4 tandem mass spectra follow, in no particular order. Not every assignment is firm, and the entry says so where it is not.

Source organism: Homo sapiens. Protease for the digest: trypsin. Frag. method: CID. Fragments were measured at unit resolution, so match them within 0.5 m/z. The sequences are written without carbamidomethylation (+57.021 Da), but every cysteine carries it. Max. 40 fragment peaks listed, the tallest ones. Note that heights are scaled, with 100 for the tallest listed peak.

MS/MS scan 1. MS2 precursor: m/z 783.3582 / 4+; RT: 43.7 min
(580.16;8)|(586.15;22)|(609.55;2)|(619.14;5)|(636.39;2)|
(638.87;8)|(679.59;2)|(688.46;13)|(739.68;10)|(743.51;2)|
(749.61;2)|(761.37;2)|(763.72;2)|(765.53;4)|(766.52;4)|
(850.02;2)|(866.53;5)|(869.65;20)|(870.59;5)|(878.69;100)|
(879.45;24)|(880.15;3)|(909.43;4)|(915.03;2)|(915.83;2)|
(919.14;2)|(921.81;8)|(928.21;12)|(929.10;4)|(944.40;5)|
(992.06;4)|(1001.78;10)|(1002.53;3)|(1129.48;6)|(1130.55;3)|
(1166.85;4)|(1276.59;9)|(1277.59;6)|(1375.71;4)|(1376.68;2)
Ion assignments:
636.39 → y6
878.69 → y16²⁺
928.21 → y17²⁺
1001.78 → y18²⁺
1129.48 → b11
1276.59 → b12
1375.71 → b13
688.46 → b13²⁺
866.53 → b17²⁺
869.65 → y16-H2O²⁺
580.16 → y16-H2O³⁺
586.15 → y16³⁺ or y10²⁺
1130.55 → b11 13C
1277.59 → b12 13C
1376.68 → b13 13C
Sequences that fit:
1. ASPITNDGEDEFVPSDGLDKDEYTFSPGK (90%)
Matched intensity: 66%; Bonds covered: 5 of 28; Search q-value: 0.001; Source protein: DNA topoisomerase 2-beta (TOP2B, Q02880); Residues: 1399-1427; Residues the ladder does not order: A1-E11, P14-G17, L18-Y23, T24-K29

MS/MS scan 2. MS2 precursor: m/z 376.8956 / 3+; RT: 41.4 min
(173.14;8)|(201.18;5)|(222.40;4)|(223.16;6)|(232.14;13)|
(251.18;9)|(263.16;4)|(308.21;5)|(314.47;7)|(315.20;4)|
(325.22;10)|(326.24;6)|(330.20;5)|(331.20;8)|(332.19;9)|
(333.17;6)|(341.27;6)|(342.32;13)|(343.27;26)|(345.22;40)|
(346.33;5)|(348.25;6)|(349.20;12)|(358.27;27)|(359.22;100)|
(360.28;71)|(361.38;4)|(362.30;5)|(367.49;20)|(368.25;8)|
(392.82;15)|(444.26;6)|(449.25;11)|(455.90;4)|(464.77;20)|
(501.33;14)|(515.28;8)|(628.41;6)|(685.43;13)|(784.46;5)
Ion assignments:
232.14 → y2
345.22 → y3
444.26 → y4
501.33 → y5
251.18 → y5²⁺
464.77 → y10²⁺
201.18 → b2
515.28 → b6
628.41 → b7
685.43 → b8
784.46 → b9
392.82 → b9²⁺
449.25 → b10²⁺
455.90 → y10-H2O²⁺
173.14 → a2 or y3²⁺
343.27 → b8²⁺ or a4
Sequences that fit:
1. SLAVSGLGVIGR (99%)
Matched intensity: 36%; Bonds covered: 6 of 11; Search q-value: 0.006; Source protein: DNA topoisomerase 2-beta (TOP2B, Q02880); Residues: 488-499; Residues the ladder does not order: S1-L2, A3-G6, G11-R12

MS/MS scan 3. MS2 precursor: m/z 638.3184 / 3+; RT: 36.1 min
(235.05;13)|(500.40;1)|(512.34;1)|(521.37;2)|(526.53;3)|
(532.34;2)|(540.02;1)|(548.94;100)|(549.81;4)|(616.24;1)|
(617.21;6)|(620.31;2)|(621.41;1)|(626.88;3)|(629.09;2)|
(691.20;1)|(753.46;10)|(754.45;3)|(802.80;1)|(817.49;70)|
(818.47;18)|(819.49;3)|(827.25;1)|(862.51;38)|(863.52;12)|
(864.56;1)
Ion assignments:
862.51 → y7
548.94 → y9²⁺
817.49 → b7
526.53 → b9²⁺
818.47 → b7 13C
863.52 → y7 13C
Sequences that fit:
1. RM(+15.99)LDGLDPHPMLPNYK (90%)
Matched intensity: 80%; Bonds covered: 2 of 15; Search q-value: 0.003; Source protein: DNA topoisomerase 2-beta (TOP2B, Q02880); Residues: 899-914; Residues the ladder does not order: R1-D7, P8-H9, P10-K16

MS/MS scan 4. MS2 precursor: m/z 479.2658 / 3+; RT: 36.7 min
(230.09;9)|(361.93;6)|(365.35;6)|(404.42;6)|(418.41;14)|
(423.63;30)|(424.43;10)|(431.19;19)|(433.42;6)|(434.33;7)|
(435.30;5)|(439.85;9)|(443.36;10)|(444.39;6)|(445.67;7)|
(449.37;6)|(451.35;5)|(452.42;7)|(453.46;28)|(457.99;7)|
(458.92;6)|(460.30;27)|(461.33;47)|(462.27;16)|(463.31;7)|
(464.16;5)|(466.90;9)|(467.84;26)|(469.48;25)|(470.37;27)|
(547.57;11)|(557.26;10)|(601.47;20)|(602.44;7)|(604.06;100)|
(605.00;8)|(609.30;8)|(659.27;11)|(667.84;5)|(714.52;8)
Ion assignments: -
Sequences that fit: no reliable match